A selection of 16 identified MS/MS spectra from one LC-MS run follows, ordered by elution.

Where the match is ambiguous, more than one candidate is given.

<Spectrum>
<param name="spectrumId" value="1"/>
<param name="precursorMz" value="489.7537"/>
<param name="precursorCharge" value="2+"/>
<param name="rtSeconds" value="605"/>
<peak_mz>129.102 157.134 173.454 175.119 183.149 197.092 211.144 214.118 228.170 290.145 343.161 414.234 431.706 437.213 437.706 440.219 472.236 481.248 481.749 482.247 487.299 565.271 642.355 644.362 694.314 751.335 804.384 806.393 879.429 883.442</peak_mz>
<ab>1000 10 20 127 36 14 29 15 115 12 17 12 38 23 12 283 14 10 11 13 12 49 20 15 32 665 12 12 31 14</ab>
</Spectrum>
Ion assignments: y(6) = 751.335; y(7)++ = 440.219; y(1) = 175.119; b(2) = 228.170; y(4) = 565.271; y(7)-NH3++ = 431.706; y(5) = 694.314; y(7) = 879.429; b(2)-NH3 = 211.144; y(3) = 437.213; y(2) = 290.145; b(4) = 414.234; b(7) = 804.384
Proposed peptide: VKGEQFDR - 99%
Error: -0.2 ppm | From protein: 5-methyltetrahydropteroyltriglutamate--homocysteine methyltransferase (metE, Q8X8L5)

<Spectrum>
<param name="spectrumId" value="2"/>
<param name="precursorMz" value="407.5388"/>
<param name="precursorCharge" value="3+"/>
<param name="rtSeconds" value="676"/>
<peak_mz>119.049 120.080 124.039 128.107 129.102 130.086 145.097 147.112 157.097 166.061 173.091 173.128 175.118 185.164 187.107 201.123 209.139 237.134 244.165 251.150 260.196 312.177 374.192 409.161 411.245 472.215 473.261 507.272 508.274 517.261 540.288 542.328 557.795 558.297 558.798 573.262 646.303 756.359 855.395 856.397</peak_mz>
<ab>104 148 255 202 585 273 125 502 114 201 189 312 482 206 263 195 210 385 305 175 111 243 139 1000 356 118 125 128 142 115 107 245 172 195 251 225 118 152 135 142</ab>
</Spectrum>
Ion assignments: y(1) = 175.118; y(3) = 411.245; y(2) = 312.177; b(2) = 251.150; y(6) = 756.359; y(4) = 540.288
Proposed peptide: LHDVSEEVHR - 99%
Error: +0.0 ppm | From protein: RNA polymerase sigma factor RpoD (rpoD, P00579)

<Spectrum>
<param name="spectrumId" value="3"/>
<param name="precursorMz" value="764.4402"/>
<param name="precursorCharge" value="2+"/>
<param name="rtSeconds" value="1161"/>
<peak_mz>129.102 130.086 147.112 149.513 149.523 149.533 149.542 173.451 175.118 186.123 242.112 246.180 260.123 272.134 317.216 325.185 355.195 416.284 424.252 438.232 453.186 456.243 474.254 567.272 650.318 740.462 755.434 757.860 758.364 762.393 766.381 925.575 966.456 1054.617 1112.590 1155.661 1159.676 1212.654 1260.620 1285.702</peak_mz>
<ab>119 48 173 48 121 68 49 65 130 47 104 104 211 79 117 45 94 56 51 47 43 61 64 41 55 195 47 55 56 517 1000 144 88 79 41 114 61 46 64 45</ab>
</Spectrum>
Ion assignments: b(3) = 260.123; y(7) = 740.462; y(1) = 147.112; y(9) = 925.575; y(1)-H2O = 129.102; y(3) = 317.216; y(11) = 1155.661; b(3)-H2O = 242.112; y(2) = 246.180; b(4)-H2O = 355.195; y(10) = 1054.617; b(5) = 474.254; b(5)-H2O = 456.243; y(4) = 416.284; int PQVV = 424.252; y(1)-NH3 = 130.086; p-H2O++ = 755.434; int PQV = 325.185; b(11) = 1112.590
Proposed peptide: TGTLTEGKPQVVAVK - 99%
Error: -0.6 ppm | From protein: Copper-exporting P-type ATPase (copA, Q8XD24)

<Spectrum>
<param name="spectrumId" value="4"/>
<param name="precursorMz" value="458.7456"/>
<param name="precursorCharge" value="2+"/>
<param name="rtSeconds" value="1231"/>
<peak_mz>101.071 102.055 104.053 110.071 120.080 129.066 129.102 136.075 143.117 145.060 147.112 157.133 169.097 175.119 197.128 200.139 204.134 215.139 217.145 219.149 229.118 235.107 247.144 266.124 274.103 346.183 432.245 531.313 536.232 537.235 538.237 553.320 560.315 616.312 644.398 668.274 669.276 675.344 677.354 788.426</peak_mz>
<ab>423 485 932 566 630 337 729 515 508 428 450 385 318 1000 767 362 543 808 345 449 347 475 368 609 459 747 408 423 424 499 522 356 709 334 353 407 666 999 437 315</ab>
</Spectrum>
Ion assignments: y(1) = 175.119; y(6) = 675.344; y(3) = 346.183; y(5) = 560.315; a(2) = 101.071; b(2) = 129.066; y(7) = 788.426
Proposed peptide: GALDTLGNR - 99%
Error: -0.8 ppm | From protein: High frequency lysogenization protein HflD (hflD, Q8X736)

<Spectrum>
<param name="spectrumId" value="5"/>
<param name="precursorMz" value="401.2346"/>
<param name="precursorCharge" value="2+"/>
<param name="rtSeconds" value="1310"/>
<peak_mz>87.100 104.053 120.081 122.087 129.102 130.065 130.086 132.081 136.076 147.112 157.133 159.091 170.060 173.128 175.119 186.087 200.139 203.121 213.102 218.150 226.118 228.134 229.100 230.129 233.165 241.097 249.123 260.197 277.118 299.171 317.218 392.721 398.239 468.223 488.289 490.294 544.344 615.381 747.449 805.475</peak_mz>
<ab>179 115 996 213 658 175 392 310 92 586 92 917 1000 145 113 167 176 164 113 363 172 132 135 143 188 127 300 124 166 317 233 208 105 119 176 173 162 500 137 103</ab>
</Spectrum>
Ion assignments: immonium W = 159.091; y(1)-H2O = 129.102; y(1) = 147.112; y(6) = 615.381; y(1)-NH3 = 130.086; y(2) = 218.150; int ANI = 299.171; y(3) = 317.218; p-NH3++ = 392.721; y(2)-H2O = 200.139; y(5) = 544.344; a(2) = 230.129; b(4)-NH3 = 468.223; int ANIV = 398.239
Proposed peptide: WANIVAK - 99%
Error: +0.2 ppm | From protein: Probable transcriptional regulatory protein YeeN (yeeN, Q8X8V5)

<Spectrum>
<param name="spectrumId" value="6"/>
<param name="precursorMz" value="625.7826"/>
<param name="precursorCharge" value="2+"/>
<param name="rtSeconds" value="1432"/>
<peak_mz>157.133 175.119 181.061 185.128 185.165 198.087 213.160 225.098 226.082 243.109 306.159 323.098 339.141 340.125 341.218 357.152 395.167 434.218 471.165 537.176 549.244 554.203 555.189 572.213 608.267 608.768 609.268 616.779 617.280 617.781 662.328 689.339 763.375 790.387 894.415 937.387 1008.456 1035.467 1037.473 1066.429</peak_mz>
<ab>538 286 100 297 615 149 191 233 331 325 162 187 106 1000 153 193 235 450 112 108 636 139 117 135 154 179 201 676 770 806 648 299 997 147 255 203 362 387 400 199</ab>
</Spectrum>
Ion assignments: b(3)-NH3 = 340.125; y(6) = 763.375; p-H2O++ iso2 = 617.781; p-H2O++ iso1 = 617.280; p-H2O++ = 616.779; y(5) = 662.328; y(4) = 549.244; y(3) = 434.218; y(8) = 1008.456; b(2)-NH3 = 226.082; b(2) = 243.109; y(1) = 175.119; y(7) = 894.415; b(2)-H2O = 225.098; b(3) = 357.152; y(2) = 306.159; b(5)-NH3 = 572.213; b(4)-NH3 = 471.165; b(3)-H2O = 339.141
Proposed peptide: QNNMTLDQMR - 99%
Error: -3.0 ppm | From protein: Chaperone SurA (surA, P0ABZ8)

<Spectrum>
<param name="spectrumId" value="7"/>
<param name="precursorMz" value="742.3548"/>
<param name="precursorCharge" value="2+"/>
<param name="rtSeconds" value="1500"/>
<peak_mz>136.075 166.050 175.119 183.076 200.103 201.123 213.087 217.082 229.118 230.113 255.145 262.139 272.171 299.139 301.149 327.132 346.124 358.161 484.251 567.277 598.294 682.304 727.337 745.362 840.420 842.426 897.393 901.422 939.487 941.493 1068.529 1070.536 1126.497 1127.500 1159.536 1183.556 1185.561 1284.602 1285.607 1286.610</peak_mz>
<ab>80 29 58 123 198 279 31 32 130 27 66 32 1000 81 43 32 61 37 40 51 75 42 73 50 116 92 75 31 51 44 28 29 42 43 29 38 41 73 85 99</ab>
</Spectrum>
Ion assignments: y(2) = 272.171; b(2) = 200.103; b(2)-NH3 = 183.076; y(7) = 840.420; y(11) iso2 = 1286.610; y(11) iso1 = 1285.607; y(5) = 598.294; y(6) = 727.337; y(11) = 1284.602; y(2)-NH3 = 255.145; int TDE = 346.124; y(1) = 175.119; y(8) = 939.487; b(3) = 301.149; y(4) = 484.251; y(10) = 1183.556; int NPD = 327.132; int TD = 217.082; int PD = 213.087; y(9) = 1068.529; int QT = 230.113
Proposed peptide: AQTDEVLENPDPR - 99%
Error: -0.0 ppm | From protein: N5-carboxyaminoimidazole ribonucleotide mutase (purE, P0AG19)
Apparently also in the isolation window: DLETQSQDGTFDK (2+, m/z 742.33): b(2) = 229.118; y(2) = 262.139; b(3) = 358.161; y(5) = 567.277; y(6) = 682.304; y(8) = 897.393; y(10) = 1126.497

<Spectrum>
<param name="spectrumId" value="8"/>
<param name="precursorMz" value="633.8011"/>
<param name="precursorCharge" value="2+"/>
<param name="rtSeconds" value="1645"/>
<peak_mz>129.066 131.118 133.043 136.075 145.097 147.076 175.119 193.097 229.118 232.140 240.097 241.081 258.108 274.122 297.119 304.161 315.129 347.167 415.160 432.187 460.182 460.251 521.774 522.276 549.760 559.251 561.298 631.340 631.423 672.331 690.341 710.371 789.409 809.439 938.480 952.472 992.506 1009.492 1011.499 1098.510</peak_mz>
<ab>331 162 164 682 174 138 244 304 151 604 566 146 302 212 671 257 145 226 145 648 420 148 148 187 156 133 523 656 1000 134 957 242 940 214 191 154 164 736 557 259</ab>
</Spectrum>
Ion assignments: y(6) = 690.341; y(7) = 789.409; y(9) = 1009.492; immonium Y = 136.075; b(3)-H2O = 297.119; y(2) = 232.140; b(2)-H2O = 240.097; y(5) = 561.298; b(4)-H2O = 460.182; b(2) = 258.108; y(1) = 175.119; y(3) = 347.167; y(8) = 952.472; int VE = 229.118; y(4) = 460.251; b(2)-NH3 = 241.081; b(3) = 315.129; y(6)-H2O = 672.331; b(5)-H2O = 559.251
Proposed peptide: EQGYVETLDGR - 99%
Error: -0.9 ppm | From protein: DNA polymerase I (polA, P00582)

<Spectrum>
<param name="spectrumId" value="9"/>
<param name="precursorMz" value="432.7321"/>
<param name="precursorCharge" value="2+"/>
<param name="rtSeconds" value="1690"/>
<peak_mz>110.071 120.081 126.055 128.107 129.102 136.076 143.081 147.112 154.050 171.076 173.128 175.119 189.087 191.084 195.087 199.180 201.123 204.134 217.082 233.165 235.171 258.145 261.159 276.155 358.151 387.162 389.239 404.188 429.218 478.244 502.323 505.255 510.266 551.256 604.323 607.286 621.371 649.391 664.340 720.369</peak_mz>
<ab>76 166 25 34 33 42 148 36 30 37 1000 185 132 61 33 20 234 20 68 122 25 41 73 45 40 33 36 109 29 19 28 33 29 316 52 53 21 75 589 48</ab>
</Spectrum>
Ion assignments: a(2) = 173.128; y(5) = 664.340; y(4) = 551.256; b(2) = 201.123; y(1) = 175.119; immonium F = 120.081; int LF-CO = 233.165; y(3) = 404.188; int LF = 261.159; y(3)-NH3 = 387.162
Proposed peptide: SILFNDR - 95%
Error: -0.5 ppm | From protein: Phosphoribosylformylglycinamidine synthase (purL, Q8XA46)

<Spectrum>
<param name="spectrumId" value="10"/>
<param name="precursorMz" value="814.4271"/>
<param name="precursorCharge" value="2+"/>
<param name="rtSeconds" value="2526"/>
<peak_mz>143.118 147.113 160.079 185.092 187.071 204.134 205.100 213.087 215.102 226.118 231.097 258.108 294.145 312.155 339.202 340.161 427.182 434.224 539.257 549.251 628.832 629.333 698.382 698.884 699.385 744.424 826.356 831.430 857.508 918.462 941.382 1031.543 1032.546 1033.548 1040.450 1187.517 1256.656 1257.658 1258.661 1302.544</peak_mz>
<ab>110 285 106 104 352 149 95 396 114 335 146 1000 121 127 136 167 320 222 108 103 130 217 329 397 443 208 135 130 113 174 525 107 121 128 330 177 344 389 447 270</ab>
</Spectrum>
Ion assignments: y(14)++ iso2 = 699.385; y(14)++ iso1 = 698.884; y(14)++ = 698.382; y(1) = 147.113; y(7) = 744.424; y(8) = 857.508; a(2) = 205.100
Proposed peptide: MTPGGQAQIGNVDLVK - 90%
Error: -0.2 ppm | From protein: N-acetylglucosamine repressor (nagC, P0AF22)

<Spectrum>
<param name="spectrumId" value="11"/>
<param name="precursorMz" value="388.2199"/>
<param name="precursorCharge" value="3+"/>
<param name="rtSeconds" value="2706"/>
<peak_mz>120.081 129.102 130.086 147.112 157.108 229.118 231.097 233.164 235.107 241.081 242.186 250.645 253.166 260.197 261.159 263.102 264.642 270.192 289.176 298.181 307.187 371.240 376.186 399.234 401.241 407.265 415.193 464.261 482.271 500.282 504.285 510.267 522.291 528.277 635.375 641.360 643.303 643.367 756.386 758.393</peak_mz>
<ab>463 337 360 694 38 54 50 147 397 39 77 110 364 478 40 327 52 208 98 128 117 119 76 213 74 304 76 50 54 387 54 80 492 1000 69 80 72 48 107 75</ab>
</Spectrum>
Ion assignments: b(4) = 528.277; y(1) = 147.112; y(4) = 522.291; y(2) = 260.197; immonium F = 120.081; int DF-CO = 235.107; a(4) = 500.282; b(2)-NH3 = 253.166; y(1)-NH3 = 130.086; y(1)-H2O = 129.102; int DF = 263.102; y(3) = 407.265; b(3) = 399.234; b(2) = 270.192; int FL-CO = 233.164; a(3) = 371.240; b(6) = 756.386; b(4)-H2O = 510.267; b(5) = 641.360; y(2)-H2O = 242.186; int REE = 415.193; int LDF = 376.186; y(5) = 635.375; int LD = 229.118; y(4)-H2O = 504.285; b(4)++ = 264.642; int FL = 261.159
Proposed peptide: LREELDFLK - 99%
Error: -1.3 ppm | From protein: Transcription elongation factor GreA (greA, P0A6W7)

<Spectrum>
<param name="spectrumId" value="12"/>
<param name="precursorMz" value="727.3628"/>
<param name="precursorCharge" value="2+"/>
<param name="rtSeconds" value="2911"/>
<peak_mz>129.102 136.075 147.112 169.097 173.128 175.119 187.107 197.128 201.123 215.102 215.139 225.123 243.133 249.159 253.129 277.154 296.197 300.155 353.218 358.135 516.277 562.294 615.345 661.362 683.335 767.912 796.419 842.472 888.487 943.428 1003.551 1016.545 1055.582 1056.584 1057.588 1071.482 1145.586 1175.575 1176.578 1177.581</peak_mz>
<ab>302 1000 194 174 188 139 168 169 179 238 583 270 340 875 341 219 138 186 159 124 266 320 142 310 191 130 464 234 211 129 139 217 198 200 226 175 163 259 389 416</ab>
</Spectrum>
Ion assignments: y(7) = 796.419; y(1)-H2O = 129.102; b(2) = 215.102; y(2)-NH3 = 277.154; y(1) = 147.112; y(6) = 683.335; a(2) = 187.107
Proposed peptide: VDTDNILNSSTFK - 90%
Error: +1.0 ppm | From protein: C4-dicarboxylate transporter DcuA (dcuA, P0ABN7)

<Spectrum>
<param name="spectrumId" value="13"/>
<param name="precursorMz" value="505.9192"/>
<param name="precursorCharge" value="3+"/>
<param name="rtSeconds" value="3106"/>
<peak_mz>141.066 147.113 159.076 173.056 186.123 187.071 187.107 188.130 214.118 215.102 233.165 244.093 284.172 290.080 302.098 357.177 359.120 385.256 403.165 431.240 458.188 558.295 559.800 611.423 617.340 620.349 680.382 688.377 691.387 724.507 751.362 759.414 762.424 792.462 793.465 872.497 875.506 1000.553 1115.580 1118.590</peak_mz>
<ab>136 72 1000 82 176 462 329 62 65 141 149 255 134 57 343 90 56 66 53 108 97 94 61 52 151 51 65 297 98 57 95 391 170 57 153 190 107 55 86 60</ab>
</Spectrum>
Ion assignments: a(2) = 159.076; b(2) = 187.071; y(7) = 759.414; b(3) = 302.098; int SV = 187.107; y(6) = 688.377; int DGA = 244.093; y(8) = 872.497; y(5) = 617.340; int DV = 215.102; y(2) = 284.172; y(3) = 431.240; y(11)++ = 558.295; int DGAL = 357.177; y(11) = 1115.580; int DG = 173.056; y(1) = 147.113; y(10) = 1000.553
Proposed peptide: DADVDGALAASVFHK - 99%
Error: -0.5 ppm | From protein: Imidazole glycerol phosphate synthase subunit HisF (hisF, P60665)

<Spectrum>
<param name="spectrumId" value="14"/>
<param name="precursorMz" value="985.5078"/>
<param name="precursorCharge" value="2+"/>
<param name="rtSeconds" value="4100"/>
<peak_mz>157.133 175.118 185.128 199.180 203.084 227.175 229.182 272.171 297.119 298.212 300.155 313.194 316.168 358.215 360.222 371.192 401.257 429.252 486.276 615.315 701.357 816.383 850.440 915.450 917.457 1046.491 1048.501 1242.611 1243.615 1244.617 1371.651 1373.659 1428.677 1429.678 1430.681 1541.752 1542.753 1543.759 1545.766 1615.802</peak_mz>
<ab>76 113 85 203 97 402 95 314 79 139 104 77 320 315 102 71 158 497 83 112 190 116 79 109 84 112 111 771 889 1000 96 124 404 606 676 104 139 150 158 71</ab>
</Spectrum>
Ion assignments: y(11) iso2 = 1244.617; y(11) iso1 = 1243.615; y(11) = 1242.611; y(13) iso2 = 1430.681; y(13) iso1 = 1429.678; b(4) = 429.252; y(13) = 1428.677; b(2) = 227.175; int LMA = 316.168; b(3) = 358.215; y(2) = 272.171; a(2) = 199.180; y(6) = 701.357; a(4) = 401.257; y(14) iso2 = 1543.759; y(14) iso1 = 1542.753; y(7) = 816.383; y(1) = 175.118; y(9) = 1046.491; y(8) = 915.450; y(14) = 1541.752; int IGE = 300.155; y(12) = 1371.651; int AIGE = 371.192
Proposed peptide: LLMAIGEPVMVDTAQEPR - 99%
Error: -0.1 ppm | From protein: Serine/threonine kinase YeaG (yeaG, P0ACY5)

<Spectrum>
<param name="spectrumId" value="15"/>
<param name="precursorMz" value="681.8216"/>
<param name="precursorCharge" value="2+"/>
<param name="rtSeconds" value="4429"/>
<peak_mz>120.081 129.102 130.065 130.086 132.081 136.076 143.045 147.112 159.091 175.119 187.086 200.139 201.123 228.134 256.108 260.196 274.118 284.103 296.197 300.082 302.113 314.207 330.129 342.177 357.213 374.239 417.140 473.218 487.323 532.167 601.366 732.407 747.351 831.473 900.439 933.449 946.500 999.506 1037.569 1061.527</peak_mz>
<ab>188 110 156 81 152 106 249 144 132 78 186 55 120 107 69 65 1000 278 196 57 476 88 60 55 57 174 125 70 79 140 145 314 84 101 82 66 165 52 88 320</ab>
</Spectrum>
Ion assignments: a(2) = 274.118; b(2) = 302.113; y(9) = 1061.527; y(6) = 732.407; b(2)-H2O = 284.103; y(3) = 374.239; y(8) = 946.500; y(5) = 601.366; y(1) = 147.112; b(4) = 532.167; immonium W = 159.091; b(3) = 417.140; y(1)-H2O = 129.102; int NL = 228.134; y(7) = 831.473; y(1)-NH3 = 130.086; y(4) = 487.323; int MNLN = 473.218; y(2) = 260.196; int DDV = 330.129; y(3)-NH3 = 357.213; int NL-CO = 200.139; int NLN = 342.177
Proposed peptide: DWDDVMNLNIK - 99%
Error: +0.1 ppm | From protein: 2-dehydro-3-deoxy-D-gluconate 5-dehydrogenase (kduD, P37769)

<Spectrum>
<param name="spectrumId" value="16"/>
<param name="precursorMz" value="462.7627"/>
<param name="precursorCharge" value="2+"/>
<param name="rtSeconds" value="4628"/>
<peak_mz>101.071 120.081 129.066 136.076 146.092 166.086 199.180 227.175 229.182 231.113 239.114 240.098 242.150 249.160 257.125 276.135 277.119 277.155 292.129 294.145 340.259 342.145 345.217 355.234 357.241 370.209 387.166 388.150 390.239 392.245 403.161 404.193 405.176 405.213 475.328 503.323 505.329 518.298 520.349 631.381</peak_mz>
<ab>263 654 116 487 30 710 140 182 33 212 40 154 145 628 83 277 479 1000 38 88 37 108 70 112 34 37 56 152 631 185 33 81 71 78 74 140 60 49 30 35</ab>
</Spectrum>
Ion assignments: b(2) = 277.155; b(3) = 390.239; a(2) = 249.160; immonium Y = 136.076; y(2)-NH3 = 277.119; immonium Q = 101.071; int LL = 227.175; int LQ = 242.150; int LL-CO = 199.180; b(4) = 503.323; int LLQ = 355.234; y(2) = 294.145; y(3)-H2O = 404.193; a(4) = 475.328; y(3)-NH3 = 405.176; int YLLQ = 518.298; b(5) = 631.381
Proposed peptide: IYLLQM(ox)K - 85%; else something else - 15%
Error: -4.5 ppm | From protein: Transcriptional regulatory protein BtsR (btsR, P0DUE6)

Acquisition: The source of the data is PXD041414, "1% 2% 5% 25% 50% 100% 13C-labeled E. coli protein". The sample is from Escherichia coli. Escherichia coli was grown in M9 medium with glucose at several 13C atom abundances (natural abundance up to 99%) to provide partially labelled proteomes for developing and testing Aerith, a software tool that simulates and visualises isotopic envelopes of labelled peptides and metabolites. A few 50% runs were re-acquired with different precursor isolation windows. Experimental condition: material: cells; medium: M9 minimal medium with glucose; extract: TCA-acetone protein extract, FASP tryptic digest; treatment: 13C-glucose labelling; dose: 5% 13C atom abundance. Digested with trypsin. Peptides were fragmented with HCD and the spectra were recorded on Orbitrap Fusion.